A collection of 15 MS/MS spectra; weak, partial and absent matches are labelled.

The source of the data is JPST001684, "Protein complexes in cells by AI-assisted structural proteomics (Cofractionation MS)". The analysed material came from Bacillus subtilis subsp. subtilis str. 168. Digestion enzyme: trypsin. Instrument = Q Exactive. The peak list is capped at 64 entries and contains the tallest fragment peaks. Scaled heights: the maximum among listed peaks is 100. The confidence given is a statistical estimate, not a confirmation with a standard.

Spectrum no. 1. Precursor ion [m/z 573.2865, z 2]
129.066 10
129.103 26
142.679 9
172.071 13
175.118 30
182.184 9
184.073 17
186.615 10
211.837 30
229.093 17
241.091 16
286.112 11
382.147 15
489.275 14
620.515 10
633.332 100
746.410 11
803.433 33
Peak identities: nothing assigned
Top candidate: no confident match

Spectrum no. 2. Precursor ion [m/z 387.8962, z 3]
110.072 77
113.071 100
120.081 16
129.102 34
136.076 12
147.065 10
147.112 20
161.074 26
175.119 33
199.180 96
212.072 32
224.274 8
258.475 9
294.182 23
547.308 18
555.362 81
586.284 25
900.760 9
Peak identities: 175.119 is y1 +R, 294.182 is y5^2, 129.102 is b2^2 +KK, 120.081 is Imm-F
Top candidate: KKGNFIIADR (60%)

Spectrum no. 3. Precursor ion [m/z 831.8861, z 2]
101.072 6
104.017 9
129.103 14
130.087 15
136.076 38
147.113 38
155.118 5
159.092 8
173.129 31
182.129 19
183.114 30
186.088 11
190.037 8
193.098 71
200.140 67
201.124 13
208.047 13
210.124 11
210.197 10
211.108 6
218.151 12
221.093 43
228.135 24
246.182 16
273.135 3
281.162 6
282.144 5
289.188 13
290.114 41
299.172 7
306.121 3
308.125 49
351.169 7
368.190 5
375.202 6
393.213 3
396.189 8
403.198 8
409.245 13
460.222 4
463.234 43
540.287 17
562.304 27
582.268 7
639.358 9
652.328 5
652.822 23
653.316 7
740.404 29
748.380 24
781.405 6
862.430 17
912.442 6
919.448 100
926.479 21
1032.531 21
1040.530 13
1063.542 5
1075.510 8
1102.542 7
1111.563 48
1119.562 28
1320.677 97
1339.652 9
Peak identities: nothing assigned
Top candidate: no peptide assigned

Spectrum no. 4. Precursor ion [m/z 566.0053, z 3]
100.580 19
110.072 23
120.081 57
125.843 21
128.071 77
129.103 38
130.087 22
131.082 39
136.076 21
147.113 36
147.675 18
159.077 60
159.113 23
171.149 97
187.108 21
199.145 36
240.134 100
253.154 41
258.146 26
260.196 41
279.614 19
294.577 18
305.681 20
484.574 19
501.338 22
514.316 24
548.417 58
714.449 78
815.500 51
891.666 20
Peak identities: 147.113 is y1 +K, 260.196 is y2 +L, 815.500 is y7, 129.103 is y1-H2O, 130.087 is y1-NH3, 159.077 is a2
Top candidate: DALLQIINQLNSLLK (60%)

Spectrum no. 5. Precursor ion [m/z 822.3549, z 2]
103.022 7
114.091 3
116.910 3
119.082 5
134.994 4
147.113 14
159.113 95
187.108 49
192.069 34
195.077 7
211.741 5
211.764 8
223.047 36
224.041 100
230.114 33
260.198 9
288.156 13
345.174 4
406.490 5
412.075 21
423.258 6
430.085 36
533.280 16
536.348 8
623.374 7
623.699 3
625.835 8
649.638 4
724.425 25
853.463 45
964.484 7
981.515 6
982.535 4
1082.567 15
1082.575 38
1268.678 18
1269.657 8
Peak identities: nothing assigned
Top candidate: no confident match

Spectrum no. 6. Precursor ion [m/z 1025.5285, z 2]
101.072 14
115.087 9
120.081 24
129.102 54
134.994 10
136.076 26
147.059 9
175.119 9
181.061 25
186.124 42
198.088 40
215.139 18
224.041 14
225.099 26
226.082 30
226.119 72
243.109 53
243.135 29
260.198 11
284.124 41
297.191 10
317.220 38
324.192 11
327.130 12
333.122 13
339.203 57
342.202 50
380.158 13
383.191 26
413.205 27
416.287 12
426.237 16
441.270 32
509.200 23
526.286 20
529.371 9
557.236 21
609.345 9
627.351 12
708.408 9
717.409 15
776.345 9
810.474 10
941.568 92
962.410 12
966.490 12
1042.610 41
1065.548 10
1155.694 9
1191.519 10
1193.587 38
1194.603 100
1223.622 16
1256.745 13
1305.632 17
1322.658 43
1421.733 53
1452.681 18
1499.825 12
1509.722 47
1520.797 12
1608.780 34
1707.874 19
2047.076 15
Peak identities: nothing assigned
Top candidate: not identified

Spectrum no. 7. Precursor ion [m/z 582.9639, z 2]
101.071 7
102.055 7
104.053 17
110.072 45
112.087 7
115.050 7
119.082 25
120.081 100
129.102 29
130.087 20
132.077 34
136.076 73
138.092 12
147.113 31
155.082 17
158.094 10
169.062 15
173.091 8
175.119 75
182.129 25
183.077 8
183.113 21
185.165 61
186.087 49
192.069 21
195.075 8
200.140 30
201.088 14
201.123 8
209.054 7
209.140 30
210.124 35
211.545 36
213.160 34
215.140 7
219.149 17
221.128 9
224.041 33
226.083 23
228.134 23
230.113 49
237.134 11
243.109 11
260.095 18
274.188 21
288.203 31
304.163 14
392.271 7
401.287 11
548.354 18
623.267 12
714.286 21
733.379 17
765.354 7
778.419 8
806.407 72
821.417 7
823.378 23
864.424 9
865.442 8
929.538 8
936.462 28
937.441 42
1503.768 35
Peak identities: nothing assigned
Top candidate: no confident match

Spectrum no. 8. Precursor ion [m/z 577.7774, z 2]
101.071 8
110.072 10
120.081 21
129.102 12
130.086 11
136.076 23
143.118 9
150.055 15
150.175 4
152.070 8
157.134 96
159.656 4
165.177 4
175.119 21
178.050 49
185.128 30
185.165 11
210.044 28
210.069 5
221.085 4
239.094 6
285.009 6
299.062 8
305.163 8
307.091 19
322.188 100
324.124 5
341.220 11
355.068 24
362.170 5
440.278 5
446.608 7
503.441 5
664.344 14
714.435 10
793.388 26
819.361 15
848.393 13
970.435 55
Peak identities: nothing assigned
Top candidate: none found

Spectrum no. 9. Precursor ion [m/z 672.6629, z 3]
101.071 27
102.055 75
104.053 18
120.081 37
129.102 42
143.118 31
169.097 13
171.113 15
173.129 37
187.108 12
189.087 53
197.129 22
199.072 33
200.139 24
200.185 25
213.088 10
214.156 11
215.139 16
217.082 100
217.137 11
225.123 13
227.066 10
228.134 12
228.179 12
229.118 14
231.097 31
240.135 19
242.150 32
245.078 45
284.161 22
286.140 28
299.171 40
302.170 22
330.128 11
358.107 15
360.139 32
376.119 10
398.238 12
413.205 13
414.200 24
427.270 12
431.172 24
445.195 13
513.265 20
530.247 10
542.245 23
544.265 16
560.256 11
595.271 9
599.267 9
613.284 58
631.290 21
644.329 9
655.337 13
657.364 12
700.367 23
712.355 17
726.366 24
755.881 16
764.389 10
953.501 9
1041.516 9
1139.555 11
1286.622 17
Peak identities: 953.501 is y8, 1139.555 is y10 +AD, 1286.622 is y11 +F, 700.367 is y12^2 +L, 764.389 is y13^2 +Q, 245.078 is b2 +ED, 376.119 is b3 +M, 129.102 is y1-H2O, 200.139 is y2-H2O, 302.170 is y3-NH3, 755.881 is y13-NH3^2, 227.066 is b2-H2O, 358.107 is b3-H2O, 102.055 is a1, 217.082 is a2, 101.071 is Imm-Q, 104.053 is Imm-M, 120.081 is Imm-F
Top candidate: EDMLQLFADSDRYLTAK (90%)
Protein: Zinc-specific metallo-regulatory protein (zur, P54479)

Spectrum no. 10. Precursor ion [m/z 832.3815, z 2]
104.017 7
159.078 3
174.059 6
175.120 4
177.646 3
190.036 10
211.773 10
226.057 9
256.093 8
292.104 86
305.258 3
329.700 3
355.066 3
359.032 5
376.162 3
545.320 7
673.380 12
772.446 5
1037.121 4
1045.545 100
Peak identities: nothing assigned
Top candidate: no confident match

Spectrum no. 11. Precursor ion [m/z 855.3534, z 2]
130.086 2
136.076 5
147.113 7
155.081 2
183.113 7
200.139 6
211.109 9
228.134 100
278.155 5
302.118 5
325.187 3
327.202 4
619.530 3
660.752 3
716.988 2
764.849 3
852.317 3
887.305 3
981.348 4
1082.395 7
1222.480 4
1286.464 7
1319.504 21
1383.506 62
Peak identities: nothing assigned
Top candidate: no confident match

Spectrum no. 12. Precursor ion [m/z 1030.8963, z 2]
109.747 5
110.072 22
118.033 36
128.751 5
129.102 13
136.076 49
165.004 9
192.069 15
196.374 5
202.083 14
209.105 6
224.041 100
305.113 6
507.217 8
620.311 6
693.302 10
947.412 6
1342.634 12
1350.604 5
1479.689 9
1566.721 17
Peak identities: nothing assigned
Top candidate: no peptide assigned

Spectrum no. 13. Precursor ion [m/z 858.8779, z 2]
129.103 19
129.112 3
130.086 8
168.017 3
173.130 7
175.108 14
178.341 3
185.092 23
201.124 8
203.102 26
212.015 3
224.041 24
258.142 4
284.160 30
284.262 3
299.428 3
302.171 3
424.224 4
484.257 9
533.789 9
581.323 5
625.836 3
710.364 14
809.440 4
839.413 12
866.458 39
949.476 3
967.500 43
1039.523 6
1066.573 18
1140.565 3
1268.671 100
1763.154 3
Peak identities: nothing assigned
Top candidate: not identified

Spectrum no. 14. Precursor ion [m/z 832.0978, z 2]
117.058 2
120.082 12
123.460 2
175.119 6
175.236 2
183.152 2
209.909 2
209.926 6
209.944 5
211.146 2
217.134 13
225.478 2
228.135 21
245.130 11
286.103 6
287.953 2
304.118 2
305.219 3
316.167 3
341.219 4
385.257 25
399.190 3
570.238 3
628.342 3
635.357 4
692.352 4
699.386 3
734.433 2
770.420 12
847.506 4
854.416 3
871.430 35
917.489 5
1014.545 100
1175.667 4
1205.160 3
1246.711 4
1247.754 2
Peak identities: nothing assigned
Top candidate: unassigned

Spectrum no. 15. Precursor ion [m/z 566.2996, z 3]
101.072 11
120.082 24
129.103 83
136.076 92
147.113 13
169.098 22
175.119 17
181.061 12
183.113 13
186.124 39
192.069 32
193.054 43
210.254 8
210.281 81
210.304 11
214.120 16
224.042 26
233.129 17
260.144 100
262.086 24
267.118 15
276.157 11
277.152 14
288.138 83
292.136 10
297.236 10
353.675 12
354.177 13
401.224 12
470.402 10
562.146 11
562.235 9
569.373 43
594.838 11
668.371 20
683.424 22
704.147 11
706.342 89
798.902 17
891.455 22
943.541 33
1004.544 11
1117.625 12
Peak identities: nothing assigned
Top candidate: not identified